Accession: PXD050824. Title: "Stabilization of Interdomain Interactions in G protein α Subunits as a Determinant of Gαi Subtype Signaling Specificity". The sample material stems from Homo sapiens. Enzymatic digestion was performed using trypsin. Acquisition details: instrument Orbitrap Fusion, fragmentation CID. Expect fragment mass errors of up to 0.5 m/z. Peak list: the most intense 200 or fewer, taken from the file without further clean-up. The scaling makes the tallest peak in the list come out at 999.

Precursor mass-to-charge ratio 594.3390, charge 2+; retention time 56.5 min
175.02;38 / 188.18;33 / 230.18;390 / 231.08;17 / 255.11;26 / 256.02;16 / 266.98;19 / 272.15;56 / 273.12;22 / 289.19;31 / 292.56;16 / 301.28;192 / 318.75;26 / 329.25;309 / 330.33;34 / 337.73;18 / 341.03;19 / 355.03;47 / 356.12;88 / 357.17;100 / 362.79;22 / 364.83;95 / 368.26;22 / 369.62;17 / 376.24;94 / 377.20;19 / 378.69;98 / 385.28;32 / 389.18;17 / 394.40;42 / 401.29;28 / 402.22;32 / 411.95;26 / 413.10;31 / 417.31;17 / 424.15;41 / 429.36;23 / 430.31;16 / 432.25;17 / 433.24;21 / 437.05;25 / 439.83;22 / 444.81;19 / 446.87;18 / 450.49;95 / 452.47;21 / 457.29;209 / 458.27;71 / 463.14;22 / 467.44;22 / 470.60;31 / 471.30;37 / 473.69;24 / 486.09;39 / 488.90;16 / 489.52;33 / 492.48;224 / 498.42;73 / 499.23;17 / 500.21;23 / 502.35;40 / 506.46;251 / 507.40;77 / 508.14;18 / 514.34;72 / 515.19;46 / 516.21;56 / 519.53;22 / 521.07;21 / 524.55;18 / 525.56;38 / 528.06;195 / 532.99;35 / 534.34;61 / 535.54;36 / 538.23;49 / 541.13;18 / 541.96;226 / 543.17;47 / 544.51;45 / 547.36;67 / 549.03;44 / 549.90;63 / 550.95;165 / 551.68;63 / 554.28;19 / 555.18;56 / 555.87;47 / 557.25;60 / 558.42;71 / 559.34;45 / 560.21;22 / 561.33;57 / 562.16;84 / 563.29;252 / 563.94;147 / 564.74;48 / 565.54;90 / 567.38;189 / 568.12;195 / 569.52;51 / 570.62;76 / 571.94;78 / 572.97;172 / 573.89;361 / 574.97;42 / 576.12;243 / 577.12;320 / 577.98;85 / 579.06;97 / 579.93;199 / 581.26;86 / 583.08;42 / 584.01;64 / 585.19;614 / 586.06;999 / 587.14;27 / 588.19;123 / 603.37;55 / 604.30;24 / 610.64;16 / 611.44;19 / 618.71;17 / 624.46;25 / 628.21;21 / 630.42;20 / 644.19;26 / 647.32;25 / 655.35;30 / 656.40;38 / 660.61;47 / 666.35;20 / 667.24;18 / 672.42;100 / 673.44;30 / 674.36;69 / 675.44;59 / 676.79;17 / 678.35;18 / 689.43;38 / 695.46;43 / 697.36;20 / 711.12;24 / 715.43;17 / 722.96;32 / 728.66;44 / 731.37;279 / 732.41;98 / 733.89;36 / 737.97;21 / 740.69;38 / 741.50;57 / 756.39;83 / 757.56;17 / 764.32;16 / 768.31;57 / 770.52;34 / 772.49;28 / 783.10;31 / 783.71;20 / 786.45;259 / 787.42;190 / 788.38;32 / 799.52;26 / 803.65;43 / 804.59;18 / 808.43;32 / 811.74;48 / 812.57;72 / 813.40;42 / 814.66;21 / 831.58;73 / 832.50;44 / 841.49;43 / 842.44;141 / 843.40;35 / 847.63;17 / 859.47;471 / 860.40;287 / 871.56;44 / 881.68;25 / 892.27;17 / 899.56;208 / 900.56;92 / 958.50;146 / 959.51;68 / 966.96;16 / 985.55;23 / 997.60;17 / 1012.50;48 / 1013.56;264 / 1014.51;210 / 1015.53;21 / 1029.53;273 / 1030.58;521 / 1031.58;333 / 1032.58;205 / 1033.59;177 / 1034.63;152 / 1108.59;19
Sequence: [TMT6plex]-VQGASNLNR
Reliability: firm
Modified residues: a TMT 6/10/11-plex tag on the N-terminus; Elemental formula: C46[13C]4H87N16[15N]O16; Monoisotopic mass: 1186.6621 Da; Mass error: +1.1 ppm; From protein: Neuron navigator 3 (NAV3, Q8IVL0); Residues: 263-271; Organism: Homo sapiens; Precursor neutral mass: 1186.663 Da; Order not fixed by the main ion series: none
Interpreted peaks:
- y2-NH3, 272.15
- y2, 289.19
- a1, 301.28
- b1, 329.25
- y3, 402.22
- a2, 429.36
- b2, 457.29
- b2 13C, 458.27
- b3, 514.34
- b4-H2O, 567.38
- precursor-H2O 2+, 585.19
- y5, 603.37
- y5 13C, 604.30
- b5-NH3, 655.35
- y6-H2O, 656.40
- b5, 672.42
- b5 13C, 673.44
- y6, 674.36
- y7, 731.37
- y7 13C, 732.41
- b6, 786.45
- y8-NH3, 842.44
- y8-NH3 13C, 843.40
- y8, 859.47
- y8 13C, 860.40
- b7, 899.56
- b7 13C, 900.56
- b8, 1013.56
- b8 13C, 1014.51